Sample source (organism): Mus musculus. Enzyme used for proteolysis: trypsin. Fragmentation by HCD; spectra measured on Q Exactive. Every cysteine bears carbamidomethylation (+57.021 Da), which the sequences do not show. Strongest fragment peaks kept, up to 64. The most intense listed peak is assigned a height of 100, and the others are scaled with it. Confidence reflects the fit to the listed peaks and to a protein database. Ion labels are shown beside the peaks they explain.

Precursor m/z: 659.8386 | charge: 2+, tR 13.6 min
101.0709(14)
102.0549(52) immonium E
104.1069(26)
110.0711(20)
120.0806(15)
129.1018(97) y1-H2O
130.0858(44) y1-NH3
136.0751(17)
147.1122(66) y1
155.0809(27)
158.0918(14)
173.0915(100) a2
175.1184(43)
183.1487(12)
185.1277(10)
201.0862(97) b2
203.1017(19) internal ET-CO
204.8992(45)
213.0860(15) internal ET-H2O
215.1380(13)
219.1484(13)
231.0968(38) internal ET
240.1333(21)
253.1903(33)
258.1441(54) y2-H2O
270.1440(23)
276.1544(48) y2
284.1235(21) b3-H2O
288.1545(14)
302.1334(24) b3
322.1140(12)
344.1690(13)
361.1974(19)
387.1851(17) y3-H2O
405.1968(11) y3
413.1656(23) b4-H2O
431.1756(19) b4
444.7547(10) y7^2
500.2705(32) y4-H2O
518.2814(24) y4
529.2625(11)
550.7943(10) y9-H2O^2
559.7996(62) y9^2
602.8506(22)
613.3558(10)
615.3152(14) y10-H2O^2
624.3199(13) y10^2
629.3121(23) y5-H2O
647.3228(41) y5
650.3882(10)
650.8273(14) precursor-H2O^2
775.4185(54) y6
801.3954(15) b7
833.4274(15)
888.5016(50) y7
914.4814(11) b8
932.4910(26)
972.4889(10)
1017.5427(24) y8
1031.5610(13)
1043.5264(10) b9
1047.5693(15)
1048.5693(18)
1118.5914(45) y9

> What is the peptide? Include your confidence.
AETELKELEQ(+0.98)K (very strong, 99%)

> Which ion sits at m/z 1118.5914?
The peak at m/z 1118.5914 is the ion y9, which here means the last 9 residues (TELKELEQK), charge 1+.

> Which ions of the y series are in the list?
y1, y2, y3, y4, y5, y6, y7, y8, y9 and y10.